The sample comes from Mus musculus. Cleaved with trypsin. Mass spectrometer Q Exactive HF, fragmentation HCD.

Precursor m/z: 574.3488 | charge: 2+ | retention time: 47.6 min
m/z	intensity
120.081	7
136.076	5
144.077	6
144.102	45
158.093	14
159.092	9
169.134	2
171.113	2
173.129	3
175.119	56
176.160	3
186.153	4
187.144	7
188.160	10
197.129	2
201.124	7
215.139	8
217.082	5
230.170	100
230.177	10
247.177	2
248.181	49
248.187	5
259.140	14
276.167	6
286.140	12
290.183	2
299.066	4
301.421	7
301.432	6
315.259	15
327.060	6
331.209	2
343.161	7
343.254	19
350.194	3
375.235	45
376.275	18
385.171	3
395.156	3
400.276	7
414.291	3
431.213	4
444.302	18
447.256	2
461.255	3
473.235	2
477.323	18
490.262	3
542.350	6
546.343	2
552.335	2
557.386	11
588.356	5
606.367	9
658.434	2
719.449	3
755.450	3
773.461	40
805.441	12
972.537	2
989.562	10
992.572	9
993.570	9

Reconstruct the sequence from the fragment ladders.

Precursor neutral mass is 1146.683 Da (m/z 574.3488, charge state 2+).

The y ions, taken from the C-terminus, build up from water plus a proton (19.018):
y1 175.119: +156.101 = R
y2 276.167: +101.048 = T
y3 375.235: +99.068 = V
y4 490.262: +115.027 = D
y ion 805.441: +315.179 = a gap (residues unknown)
Going from the last y ion to the whole peptide (MH+): 342.25 = L/I with the terminal +229.16

b series, N-terminal residue first, counted from a proton (1.007):
b1 343.254: +342.247 = L/I with the terminal +229.16
b2 444.302: +101.048 = T
b3 557.386: +113.084 = L/I
b4 658.434: +101.048 = T
b5 773.461: +115.027 = D
Whole peptide (MH+, less water) minus the last b ion: 356.22 = a gap (residues unknown)

The assignment is [+229.1629]-ITLTDVTR, and calculation gives its mass as 1146.681 Da. The ladders do not distinguish L from I.

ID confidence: secure
Ion assignments: 230.170 cleaved tag, 175.119 y1, 375.235 y3, 773.461 b5, 343.254 b1, 444.302 b2, 315.259 a1, 158.093 y1-NH3, 259.140 y2-NH3, 805.441 y7, 557.386 b3, 276.167 y2, 431.213 internal TLTD, 490.262 y4, 755.450 b5-H2O, 658.434 b4, 473.235 y4-NH3